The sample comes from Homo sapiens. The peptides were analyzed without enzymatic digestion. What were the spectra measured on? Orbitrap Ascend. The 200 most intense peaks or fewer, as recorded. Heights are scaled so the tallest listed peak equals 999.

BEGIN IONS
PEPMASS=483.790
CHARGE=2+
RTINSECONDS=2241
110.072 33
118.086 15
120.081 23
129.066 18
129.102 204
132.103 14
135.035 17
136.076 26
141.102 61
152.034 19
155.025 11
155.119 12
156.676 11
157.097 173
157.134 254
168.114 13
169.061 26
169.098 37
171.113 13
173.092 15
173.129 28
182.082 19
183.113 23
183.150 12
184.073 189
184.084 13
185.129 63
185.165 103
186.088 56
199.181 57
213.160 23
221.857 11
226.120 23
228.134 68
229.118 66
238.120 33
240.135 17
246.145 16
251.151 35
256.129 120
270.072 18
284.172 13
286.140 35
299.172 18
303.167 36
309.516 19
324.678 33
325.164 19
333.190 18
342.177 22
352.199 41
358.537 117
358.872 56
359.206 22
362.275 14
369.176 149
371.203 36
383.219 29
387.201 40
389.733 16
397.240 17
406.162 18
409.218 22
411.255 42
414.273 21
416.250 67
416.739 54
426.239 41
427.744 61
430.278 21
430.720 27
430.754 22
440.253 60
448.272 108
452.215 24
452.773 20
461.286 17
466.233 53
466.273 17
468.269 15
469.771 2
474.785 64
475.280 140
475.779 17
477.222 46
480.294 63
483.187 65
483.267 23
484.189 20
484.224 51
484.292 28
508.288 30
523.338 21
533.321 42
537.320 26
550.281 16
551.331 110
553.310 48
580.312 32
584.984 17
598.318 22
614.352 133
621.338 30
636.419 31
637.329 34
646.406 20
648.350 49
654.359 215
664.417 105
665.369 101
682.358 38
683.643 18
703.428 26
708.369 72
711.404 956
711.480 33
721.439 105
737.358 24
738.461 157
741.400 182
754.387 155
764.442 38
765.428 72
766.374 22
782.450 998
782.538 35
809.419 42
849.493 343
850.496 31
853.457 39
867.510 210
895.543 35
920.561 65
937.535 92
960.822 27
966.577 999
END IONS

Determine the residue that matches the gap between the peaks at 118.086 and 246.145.
Measured gap 128.059 versus residue mass 128.059: a match to glutamine (Q).

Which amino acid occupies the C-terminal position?
Valine (V).

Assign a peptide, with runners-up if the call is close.
#1 ALKTHLGQV (0.99)

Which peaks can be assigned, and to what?
110.072 [immonium H], 118.086 [y1], 157.134 [a2], 185.129 [b2], 228.134 [y2-H2O], 229.118 [y2-NH3], 246.145 [y2], 286.140 [y3-NH3], 299.172 [internal LGQ], 303.167 [y3], 352.199 [internal THL], 383.219 [y7-NH3++], 397.240 [b4-NH3], 409.218 [internal THLG], 414.273 [b4], 416.250 [y4], 416.739 [b8-NH3++], 448.272 [y8++], 474.785 [precursor-H2O++], 475.280 [precursor-NH3++], 475.779 [precursor-NH3++ isotope], 480.294 [internal LKTH], 523.338 [a5], 533.321 [b5-H2O], 551.331 [b5], 553.310 [y5], 636.419 [a6], 637.329 [y6-NH3], 646.406 [b6-H2O], 654.359 [y6], 664.417 [b6], 703.428 [b7-H2O], 721.439 [b7], 764.442 [y7-H2O], 765.428 [y7-NH3], 782.450 [y7], 849.493 [b8], 850.496 [b8 isotope], 895.543 [y8], 966.577 [precursor]

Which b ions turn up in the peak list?
b2, b4, b5, b6, b7 and b8.

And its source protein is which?
Serine dehydratase-like (SDSL, Q96GA7), residues 321 to 329.